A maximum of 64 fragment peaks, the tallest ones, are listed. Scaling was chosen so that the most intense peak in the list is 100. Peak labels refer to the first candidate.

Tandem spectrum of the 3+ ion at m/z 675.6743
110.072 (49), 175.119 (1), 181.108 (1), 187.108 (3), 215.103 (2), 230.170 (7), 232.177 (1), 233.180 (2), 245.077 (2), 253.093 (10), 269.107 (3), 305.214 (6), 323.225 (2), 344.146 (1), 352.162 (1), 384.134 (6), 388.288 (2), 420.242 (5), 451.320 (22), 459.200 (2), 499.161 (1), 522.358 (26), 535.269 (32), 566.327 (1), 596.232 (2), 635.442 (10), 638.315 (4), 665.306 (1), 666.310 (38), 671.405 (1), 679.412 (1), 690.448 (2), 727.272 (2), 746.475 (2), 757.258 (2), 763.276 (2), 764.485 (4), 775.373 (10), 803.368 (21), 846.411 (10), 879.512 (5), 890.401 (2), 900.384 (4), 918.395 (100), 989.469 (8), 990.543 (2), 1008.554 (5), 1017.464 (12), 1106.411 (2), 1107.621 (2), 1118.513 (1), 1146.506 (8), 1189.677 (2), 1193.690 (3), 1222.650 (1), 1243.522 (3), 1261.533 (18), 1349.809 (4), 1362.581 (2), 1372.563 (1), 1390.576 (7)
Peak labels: y1 (451.320) | y2 (522.358) | y3 (635.442) | y4 (764.485) | y5 (879.512) | y6 (1008.554) | y7 (1107.621) | y8 (1222.650) | b1 (420.242) | b2 (535.269) | b3 (666.310) | b4 (803.368) | b5 (918.395) | b6 (1017.464) | b7 (1146.506) | b8 (1261.533) | b9 (1390.576) | y4-H2O (746.475) | y6-H2O (990.543) | b5-H2O (900.384) | b8-H2O (1243.522) | b9-H2O (1372.563) | a3 (638.315) | a4 (775.373) | a5 (890.401) | a6 (989.469) | a7 (1118.513) | a9 (1362.581) | int. DV-CO (187.108) | int. DV (215.103) | int. ED (245.077) | int. HD (253.093) | int. MH (269.107) | int. DVE (344.146) | int. HDV (352.162) | int. DMH (384.134) | int. DMHD (499.161) | immonium H (110.072) | intact tag (305.214)
Proposed peptides:
1) (tmtpro)-DDMHDVEDELAK(tmtpro)	very strong
Modifications: a TMTpro tag on the N-terminus and a TMTpro tag on K12; Matched intensity: 89%; Bonds covered: 11 of 11; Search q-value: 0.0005; Organism: Homo sapiens; Observed mass: 2024.001 Da; Order taken from the database: none

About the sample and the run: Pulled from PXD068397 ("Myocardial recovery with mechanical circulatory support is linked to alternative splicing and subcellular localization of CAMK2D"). Material from Homo sapiens was analysed. Protease used: trypsin. Instrument for these spectra: Q Exactive HF-X. Peaks come from MaxQuant's processed lists, in which most multiply charged fragments are given as 1+.